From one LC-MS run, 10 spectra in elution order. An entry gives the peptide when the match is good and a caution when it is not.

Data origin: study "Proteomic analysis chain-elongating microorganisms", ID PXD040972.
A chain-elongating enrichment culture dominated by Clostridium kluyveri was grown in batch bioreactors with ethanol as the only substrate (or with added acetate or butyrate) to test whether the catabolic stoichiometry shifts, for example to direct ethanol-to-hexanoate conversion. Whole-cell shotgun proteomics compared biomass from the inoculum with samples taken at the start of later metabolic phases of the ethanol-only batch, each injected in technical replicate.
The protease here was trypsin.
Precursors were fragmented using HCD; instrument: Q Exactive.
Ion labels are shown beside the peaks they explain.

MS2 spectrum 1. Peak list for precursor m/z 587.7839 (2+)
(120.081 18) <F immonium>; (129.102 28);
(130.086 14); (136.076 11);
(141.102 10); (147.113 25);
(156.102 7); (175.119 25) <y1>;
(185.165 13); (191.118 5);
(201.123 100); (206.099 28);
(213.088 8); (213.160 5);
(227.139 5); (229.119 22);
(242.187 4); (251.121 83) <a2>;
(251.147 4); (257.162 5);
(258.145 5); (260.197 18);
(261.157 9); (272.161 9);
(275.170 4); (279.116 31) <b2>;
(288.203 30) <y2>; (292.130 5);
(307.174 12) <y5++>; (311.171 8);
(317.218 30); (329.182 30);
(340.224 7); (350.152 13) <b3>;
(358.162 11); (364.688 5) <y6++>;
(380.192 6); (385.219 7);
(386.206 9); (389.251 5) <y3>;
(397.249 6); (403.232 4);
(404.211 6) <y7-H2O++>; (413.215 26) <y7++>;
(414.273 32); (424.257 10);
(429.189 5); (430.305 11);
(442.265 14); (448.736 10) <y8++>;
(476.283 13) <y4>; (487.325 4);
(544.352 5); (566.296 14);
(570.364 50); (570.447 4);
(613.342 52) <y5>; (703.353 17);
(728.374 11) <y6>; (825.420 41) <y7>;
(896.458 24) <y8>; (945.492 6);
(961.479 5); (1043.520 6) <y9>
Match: MFAPDHSTIR [firm, 99%]
Chemical formula: C51H79N15O15S | Matched intensity: 39% | Backbone bonds with an ion: 9 of 9

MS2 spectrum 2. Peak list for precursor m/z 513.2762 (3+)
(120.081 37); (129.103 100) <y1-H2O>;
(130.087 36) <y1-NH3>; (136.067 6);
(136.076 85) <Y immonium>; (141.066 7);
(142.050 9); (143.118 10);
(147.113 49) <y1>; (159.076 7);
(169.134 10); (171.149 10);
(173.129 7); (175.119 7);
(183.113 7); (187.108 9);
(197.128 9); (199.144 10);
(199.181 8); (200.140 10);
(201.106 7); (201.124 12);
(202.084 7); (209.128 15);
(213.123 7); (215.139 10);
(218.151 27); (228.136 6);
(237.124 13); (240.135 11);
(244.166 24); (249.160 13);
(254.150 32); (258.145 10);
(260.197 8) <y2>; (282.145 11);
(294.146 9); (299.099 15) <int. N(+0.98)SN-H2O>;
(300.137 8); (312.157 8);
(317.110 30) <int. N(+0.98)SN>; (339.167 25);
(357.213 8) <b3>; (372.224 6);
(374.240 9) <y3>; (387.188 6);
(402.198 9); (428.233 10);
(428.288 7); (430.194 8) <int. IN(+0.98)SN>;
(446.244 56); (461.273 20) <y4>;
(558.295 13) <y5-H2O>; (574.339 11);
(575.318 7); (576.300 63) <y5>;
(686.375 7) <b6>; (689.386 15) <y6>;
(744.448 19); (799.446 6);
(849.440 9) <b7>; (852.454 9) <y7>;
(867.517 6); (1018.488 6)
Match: VKETVEYIN(+0.98)SNIK [firm, 98%]
Chemical formula: C68H112N16O24 | Matched intensity: 46% | Backbone bonds with an ion: 8 of 12

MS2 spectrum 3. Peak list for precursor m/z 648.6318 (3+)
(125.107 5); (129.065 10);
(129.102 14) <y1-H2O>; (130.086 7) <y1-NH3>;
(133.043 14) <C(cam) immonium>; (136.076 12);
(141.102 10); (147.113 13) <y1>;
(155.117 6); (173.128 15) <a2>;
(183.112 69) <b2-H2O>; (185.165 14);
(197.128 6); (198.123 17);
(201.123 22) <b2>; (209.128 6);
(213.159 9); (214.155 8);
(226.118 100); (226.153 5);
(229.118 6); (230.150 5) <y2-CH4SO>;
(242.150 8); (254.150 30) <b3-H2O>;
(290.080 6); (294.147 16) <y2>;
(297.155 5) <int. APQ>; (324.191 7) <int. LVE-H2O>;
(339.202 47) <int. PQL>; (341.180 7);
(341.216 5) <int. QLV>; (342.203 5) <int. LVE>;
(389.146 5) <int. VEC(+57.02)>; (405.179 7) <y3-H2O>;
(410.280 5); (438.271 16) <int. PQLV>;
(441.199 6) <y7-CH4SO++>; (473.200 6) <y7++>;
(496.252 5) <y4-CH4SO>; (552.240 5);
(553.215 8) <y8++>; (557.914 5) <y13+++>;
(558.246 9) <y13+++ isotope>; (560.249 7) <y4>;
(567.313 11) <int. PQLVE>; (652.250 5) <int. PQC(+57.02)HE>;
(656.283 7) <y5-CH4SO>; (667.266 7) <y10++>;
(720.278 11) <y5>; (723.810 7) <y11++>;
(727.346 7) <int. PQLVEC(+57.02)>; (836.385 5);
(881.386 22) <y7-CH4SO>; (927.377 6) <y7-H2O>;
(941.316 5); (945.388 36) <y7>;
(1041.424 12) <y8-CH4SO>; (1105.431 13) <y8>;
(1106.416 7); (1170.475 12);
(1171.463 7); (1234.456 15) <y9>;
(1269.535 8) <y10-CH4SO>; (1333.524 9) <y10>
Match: LSAPQLVEC(+57.02)PQC(+57.02)HEM(+15.99)K at M+1 [firm, 98%]
Chemical formula: C80H131N23O27S3 | Matched intensity: 65% | Backbone bonds with an ion: 11 of 15

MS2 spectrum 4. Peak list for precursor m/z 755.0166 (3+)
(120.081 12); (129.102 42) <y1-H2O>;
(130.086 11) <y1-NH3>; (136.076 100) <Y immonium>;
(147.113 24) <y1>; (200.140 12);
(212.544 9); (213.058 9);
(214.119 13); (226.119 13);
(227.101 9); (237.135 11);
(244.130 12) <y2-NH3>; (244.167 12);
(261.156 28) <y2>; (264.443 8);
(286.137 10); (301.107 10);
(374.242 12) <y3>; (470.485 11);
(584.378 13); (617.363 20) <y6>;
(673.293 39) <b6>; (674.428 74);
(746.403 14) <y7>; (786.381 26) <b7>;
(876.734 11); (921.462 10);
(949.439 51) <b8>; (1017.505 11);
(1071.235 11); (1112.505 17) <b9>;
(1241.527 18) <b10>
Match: TREGNDLYYEM(+15.99)QESGVINK at M+1 [firm, 99%]
Chemical formula: C95H148N26O36S | Matched intensity: 61% | Backbone bonds with an ion: 10 of 18

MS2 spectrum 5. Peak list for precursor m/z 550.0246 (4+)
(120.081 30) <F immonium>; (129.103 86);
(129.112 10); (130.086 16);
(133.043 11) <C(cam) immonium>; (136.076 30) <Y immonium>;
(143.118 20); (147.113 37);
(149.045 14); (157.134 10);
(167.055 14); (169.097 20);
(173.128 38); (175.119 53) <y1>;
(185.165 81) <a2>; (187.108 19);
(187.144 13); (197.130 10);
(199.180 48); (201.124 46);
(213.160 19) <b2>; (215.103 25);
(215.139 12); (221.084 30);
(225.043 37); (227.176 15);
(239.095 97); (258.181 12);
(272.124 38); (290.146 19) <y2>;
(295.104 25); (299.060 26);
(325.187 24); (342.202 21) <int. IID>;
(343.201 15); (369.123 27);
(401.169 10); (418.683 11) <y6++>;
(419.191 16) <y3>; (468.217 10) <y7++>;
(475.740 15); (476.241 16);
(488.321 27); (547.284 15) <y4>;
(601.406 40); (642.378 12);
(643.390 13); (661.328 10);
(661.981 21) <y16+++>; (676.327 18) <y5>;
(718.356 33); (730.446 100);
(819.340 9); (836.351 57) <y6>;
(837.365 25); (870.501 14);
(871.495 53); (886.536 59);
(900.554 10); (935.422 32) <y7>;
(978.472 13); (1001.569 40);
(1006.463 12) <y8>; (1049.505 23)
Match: VIIDRFEGPYAVC(+57.02)EKEDR at M+1 [firm, 99%]
Chemical formula: C96H150N26O31S | Matched intensity: 26% | Backbone bonds with an ion: 9 of 17

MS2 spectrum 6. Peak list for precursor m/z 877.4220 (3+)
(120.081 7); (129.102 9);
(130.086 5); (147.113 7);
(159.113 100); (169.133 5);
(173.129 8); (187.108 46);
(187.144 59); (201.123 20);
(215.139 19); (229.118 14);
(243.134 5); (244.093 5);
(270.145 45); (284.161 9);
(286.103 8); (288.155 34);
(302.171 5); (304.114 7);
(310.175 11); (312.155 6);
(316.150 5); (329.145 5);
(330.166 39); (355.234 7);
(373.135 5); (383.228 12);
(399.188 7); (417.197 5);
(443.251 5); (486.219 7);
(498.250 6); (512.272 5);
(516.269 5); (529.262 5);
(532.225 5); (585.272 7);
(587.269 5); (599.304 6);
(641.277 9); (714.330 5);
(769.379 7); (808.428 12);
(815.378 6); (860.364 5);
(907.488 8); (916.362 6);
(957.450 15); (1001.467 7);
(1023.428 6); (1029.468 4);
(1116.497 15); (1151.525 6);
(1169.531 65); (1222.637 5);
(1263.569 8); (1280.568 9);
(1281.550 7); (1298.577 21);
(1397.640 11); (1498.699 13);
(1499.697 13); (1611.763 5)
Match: no confident match

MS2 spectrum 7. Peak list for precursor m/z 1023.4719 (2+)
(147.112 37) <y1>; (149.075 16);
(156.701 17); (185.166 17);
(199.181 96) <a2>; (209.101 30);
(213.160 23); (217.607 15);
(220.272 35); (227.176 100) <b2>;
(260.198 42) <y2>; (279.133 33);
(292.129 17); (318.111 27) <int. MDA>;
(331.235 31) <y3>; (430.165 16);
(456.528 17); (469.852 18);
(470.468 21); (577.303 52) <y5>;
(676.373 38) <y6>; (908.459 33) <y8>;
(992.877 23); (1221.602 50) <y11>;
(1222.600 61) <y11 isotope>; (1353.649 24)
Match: IIMC(+57.02)SAM(+15.99)GQQTMVMDAIK at M+2 [fair, 75%]; alternatively IIM(+15.99)C(+57.02)SAMGQQTMVMDAIK at M+2 [speculative, 15%]
These differ only in where the modification sits.

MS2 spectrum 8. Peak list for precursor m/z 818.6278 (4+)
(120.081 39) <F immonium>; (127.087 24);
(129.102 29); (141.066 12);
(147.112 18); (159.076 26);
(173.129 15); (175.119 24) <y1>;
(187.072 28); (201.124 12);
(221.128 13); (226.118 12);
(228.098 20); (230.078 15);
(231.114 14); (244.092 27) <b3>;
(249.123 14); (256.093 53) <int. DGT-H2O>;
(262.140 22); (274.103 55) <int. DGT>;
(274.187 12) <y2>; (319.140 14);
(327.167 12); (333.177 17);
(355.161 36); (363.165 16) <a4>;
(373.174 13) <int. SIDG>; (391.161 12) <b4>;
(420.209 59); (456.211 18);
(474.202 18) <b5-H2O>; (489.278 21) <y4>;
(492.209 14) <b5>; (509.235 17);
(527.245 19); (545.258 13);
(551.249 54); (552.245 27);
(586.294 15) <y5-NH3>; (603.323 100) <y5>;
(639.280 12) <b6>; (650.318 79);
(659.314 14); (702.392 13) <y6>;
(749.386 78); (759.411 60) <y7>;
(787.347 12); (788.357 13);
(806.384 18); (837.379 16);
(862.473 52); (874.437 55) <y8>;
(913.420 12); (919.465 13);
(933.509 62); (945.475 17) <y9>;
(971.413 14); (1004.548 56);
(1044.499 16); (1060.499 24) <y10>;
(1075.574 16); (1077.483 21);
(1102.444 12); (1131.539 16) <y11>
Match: AGDFTFSIDGTNADADRADVVADAN(+0.98)GVNNTVR at M+2 [good, 90%]
Chemical formula: C135H209N41O54 | Matched intensity: 37% | Backbone bonds with an ion: 14 of 31

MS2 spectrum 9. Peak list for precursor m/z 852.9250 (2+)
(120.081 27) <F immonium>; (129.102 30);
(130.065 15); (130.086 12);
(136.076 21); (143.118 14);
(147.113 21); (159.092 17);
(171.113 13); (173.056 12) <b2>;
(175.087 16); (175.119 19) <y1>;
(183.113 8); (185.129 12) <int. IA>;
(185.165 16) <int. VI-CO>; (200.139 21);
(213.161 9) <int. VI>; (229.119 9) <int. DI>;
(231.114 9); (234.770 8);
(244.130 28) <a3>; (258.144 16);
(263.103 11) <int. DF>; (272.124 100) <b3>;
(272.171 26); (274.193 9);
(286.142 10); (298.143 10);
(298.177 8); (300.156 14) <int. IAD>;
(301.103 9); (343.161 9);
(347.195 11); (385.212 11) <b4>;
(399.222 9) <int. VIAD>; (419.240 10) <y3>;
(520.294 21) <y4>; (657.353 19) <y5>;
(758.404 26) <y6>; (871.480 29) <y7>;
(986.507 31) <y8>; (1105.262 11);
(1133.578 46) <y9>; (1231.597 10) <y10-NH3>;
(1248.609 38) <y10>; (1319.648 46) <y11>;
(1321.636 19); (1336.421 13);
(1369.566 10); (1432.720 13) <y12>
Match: DGVIADFDITHTMLR at M+1 [firm, 99%]
Chemical formula: C74H118N20O24S | Matched intensity: 61% | Backbone bonds with an ion: 12 of 14

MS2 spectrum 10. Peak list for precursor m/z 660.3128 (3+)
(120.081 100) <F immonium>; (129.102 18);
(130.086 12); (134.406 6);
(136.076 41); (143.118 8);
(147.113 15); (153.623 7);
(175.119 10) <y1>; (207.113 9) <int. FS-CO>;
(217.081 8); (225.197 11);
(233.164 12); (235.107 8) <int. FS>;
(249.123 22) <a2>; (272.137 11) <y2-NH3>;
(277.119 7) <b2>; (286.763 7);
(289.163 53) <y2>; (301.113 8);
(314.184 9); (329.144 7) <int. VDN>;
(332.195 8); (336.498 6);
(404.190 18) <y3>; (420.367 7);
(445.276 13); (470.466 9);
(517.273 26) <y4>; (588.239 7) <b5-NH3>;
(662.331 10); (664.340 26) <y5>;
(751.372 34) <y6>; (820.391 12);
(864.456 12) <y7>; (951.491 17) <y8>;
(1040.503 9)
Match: EFVDNSSTFSLSFLDNR at M+1 [firm, 98%]
Chemical formula: C87H128N22O31 | Matched intensity: 61% | Backbone bonds with an ion: 9 of 16